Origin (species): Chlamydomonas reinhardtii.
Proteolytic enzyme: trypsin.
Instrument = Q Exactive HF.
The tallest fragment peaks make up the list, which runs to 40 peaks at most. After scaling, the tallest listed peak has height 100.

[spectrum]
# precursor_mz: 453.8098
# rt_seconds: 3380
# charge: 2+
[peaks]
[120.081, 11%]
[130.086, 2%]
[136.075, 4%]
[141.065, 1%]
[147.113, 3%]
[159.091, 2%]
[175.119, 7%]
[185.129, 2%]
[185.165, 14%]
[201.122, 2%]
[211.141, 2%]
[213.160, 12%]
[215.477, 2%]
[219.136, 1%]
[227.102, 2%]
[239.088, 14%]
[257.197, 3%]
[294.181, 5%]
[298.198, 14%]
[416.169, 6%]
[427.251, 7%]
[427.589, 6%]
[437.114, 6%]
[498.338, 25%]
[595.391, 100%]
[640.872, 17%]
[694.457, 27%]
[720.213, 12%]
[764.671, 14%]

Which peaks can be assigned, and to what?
{"y1": 175.12, "y4": 498.34, "y5": 595.39, "y5++": 298.20, "y6": 694.46, "b2": 213.16, "a2": 185.17, "internal PL": 211.14, "internal VPP": 294.18}

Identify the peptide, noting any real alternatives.
LVVPPLLR - 99%

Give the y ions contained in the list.
y1, y4, y5 and y6.

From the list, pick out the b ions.
b2.

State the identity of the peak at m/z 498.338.
The identity of the m/z 498.338 peak is y4: the last 4 residues (PLLR), charge 1+.